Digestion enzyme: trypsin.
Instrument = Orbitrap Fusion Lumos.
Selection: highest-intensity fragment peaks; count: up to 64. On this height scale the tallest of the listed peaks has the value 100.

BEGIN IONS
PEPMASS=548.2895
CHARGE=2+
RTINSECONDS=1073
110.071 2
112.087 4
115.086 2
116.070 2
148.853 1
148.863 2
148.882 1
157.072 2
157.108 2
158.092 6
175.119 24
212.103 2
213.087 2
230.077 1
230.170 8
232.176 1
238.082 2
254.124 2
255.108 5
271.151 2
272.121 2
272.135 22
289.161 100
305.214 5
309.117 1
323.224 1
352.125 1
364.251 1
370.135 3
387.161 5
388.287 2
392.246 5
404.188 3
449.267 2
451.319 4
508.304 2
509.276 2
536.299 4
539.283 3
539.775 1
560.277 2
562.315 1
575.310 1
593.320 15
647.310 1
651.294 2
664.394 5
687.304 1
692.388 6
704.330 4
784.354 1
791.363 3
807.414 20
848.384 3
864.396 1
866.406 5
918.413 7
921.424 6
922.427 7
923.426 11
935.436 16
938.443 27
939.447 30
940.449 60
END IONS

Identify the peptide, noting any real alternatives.
#1 [TMTpro]-SGSGVN[Deamidated]NR, 99%

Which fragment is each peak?
112.087: immonium R-NH3
157.108: y1-H2O
158.092: y1-NH3
175.119: y1
230.077: internal N[Deamidated]N
271.151: y2-H2O
272.135: y2-NH3
289.161: y2
305.214: whole tag
364.251: a1
387.161: y3-NH3
392.246: b1
404.188: y3
449.267: b2
508.304: a3
536.299: b3
539.283: prec-H2O++
539.775: prec-NH3++
560.277: y5
575.310: b4-H2O
593.320: b4
647.310: y6
664.394: a5
687.304: y7-NH3
692.388: b5
704.330: y7
807.414: b6